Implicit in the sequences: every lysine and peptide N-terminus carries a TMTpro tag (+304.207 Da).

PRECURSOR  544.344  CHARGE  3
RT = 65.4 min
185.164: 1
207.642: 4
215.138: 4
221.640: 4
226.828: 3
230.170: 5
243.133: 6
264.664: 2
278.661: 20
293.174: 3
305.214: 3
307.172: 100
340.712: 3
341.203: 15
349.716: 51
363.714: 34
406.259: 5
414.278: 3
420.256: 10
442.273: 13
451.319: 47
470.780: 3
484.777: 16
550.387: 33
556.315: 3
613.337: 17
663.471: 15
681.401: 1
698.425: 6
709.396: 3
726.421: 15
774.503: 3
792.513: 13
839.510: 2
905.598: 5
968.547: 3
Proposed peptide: HNGIIELVK
Confidence: almost certain
Alternatives: none
Mods: only the fixed ones
Bonds covered: 8 of 8
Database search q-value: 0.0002
Peak assignments:
215.14  int. IE-CO
221.64  b1^2+
243.13  int. IE
278.66  b2^2+
305.21  cleaved tag
307.17  b3^2+
363.71  b4^2+
414.28  a1
420.26  b5^2+
442.27  b1
451.32  y1
484.78  b6^2+
550.39  y2
556.32  b2
613.34  b3
663.47  y3
698.43  a4
709.40  b4-NH3
726.42  b4
774.50  y4-H2O
792.51  y4
839.51  b5
905.60  y5
968.55  b6

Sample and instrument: The digest was prepared with trypsin. The peptides were measured on Orbitrap Fusion Lumos.